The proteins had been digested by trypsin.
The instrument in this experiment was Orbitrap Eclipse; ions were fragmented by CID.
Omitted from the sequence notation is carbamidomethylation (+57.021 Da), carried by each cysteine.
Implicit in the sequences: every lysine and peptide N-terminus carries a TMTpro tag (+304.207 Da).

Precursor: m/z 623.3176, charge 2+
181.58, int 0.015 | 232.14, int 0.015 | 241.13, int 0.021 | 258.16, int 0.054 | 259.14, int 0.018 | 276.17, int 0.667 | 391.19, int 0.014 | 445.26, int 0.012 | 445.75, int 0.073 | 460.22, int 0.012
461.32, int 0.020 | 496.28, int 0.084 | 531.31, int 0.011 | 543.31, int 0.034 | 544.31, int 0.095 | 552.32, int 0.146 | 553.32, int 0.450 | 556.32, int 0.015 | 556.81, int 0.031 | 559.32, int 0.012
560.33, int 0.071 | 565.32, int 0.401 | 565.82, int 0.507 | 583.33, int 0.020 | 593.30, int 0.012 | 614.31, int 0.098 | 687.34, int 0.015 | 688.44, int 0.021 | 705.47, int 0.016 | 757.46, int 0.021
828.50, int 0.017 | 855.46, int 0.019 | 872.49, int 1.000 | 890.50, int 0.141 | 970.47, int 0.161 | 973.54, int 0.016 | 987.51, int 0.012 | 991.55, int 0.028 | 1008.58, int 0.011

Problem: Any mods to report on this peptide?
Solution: The answer is yes: phosphorylation on S4.

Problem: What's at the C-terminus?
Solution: Arginine, written R.

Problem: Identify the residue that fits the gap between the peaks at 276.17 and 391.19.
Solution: The peaks are 115.02 apart, matching aspartate (D) with residue mass 115.03.

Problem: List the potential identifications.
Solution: RNLS(ph)DTR
Match confidence: 99%
Other candidates: -

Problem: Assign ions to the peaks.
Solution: 872.49 is b5-H3PO4; 276.17 is y2; 970.47 is b5; 614.31 is prec-H2O 2+; 258.16 is y2-H2O; 757.46 is b4-H3PO4; 688.44 is b3; 461.32 is b1; 259.14 is y2-NH3; 973.54 is b6-H3PO4; 687.34 is y6-H3PO4; 391.19 is y3; 460.22 is y4-H3PO4